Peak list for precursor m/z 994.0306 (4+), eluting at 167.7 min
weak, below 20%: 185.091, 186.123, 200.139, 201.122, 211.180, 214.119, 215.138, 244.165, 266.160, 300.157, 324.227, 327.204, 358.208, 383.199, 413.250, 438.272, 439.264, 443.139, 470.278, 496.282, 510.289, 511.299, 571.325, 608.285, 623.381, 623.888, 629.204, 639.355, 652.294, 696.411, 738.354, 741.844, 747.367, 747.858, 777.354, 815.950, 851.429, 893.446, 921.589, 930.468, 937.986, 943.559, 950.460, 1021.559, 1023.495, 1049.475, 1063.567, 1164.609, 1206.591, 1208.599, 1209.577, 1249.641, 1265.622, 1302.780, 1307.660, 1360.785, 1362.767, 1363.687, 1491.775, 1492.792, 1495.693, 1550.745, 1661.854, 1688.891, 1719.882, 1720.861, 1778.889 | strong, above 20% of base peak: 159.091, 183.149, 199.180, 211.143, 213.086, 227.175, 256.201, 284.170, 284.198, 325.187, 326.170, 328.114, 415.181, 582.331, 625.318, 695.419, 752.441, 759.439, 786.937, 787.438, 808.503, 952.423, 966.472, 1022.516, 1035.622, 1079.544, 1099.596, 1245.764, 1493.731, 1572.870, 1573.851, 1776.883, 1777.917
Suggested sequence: (cam)-LIWTIAEHIDLEGLDPLLADDPDDPLNIIIANIHK (35%) / LIWTIAEH(cam)IDLEGLDPLLADDPDDPLNIIIANIHK (25%) / LIWTIAE(cam)HIDLEGLDPLLADDPDDPLNIIIANIHK (5%)
Observed mass: 3972.093 Da
Peaks accounted for (first sequence): [(256.201, "a2"), (808.503, "y7"), (328.114, "internal-DDP"), (695.419, "y6"), (1245.764, "y11"), (625.318, "y17^3+"), (582.331, "y5"), (159.091, "imm(W)"), (1035.622, "y9"), (1572.870, "y14"), (415.181, "internal-DLEG"), (284.198, "b2"), (787.438, "y14^2+ M+1"), (326.170, "internal-LDP"), (284.170, "y2"), (325.187, "internal-PLN"), (786.937, "y14^2+"), (1776.883, "b15"), (511.299, "y4"), (324.227, "internal-PLL"), (510.289, "internal-PLLAD"), (893.446, "y16-NH3^2+"), (438.272, "internal-PLNI"), (1249.641, "b10"), (443.139, "internal-DDPD"), (266.160, "y2-H2O"), (1360.785, "y12"), (921.589, "y8"), (1491.775, "b12"), (1021.559, "b8"), (623.888, "y11^2+ M+1"), (571.325, "b4"), (470.278, "b3"), (1362.767, "b11"), (300.157, "internal-LEG"), (623.381, "y11^2+"), (652.294, "internal-PDDPLN")]

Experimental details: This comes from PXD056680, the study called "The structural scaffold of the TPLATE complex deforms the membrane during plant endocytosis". Sample species: Arabidopsis thaliana. Enzyme: trypsin.